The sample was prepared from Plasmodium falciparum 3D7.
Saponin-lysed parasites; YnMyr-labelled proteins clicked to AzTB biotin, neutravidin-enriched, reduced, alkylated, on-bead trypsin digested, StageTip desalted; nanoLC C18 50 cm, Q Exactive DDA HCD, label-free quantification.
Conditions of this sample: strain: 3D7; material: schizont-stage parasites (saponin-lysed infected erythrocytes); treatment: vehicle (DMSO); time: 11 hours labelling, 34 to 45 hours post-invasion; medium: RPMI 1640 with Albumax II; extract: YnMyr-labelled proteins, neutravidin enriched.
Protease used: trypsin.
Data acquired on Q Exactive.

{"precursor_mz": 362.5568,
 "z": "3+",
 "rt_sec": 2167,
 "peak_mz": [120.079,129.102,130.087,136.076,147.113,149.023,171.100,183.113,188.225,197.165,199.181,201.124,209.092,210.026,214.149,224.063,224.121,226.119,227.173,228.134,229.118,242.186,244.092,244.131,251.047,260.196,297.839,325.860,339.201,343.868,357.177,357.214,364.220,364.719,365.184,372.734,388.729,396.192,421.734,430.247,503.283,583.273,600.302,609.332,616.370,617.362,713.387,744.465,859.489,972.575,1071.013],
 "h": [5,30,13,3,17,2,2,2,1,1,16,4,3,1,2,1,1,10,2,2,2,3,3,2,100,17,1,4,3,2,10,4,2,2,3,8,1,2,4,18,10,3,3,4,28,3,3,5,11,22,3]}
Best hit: LLDKINEIK
ID confidence: high
Molecular formula: C49H88N12O15; Mass error: -0.6 ppm; Explained intensity: 57%; Bond coverage: 7 of 8; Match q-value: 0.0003; Protein's organism: Plasmodium falciparum; Order not fixed by the main ion series: N6-E7
Marked peaks: 129.102: y1-H2O, 130.087: y1-NH3, 147.113: y1, 199.181: a2, 201.124: internal LD-CO, 227.173: b2, 228.134: internal IN, 229.118: internal LD, 242.186: y2-H2O, 244.092: internal NE, 244.131: internal DK, 260.196: y2, 357.177: internal INE, 357.214: internal LDK, 364.220: y6-NH3(2+), 372.734: y6(2+), 421.734: y7-NH3(2+), 430.247: y7(2+), 503.283: y4, 616.370: y5, 744.465: y6, 859.489: y7, 972.575: y8